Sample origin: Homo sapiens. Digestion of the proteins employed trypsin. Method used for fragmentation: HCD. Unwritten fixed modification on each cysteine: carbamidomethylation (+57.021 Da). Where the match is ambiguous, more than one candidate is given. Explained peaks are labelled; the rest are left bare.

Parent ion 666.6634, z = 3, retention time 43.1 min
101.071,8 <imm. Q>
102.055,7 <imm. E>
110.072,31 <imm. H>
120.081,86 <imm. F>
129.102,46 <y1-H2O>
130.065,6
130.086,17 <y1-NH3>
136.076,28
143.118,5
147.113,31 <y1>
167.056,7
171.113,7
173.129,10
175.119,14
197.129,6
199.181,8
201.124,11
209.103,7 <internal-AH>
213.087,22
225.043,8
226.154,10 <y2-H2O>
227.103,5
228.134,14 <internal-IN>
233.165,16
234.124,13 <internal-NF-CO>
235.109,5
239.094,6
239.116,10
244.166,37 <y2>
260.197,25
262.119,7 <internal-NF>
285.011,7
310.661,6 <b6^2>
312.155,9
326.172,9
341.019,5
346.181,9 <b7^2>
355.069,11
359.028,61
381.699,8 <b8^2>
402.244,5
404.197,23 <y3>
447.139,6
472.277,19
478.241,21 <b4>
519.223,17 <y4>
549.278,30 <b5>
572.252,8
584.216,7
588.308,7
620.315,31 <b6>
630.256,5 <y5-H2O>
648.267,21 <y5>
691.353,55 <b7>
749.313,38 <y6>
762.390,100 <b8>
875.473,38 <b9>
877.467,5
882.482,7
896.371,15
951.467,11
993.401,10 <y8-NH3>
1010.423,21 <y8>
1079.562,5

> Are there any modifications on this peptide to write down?
Yes, it has acetylation on the N-terminus.

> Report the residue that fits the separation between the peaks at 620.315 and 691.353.
For a gap of 71.038, the match is alanine (A), with residue mass 71.037.

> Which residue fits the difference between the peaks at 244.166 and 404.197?
That is a gap of 160.031, so it matches cysteine (C) with carbamidomethylation (residue mass 160.031).

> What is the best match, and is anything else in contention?
(+42.01)-VQAHAAAALINFTEDCPK (prob. 0.99)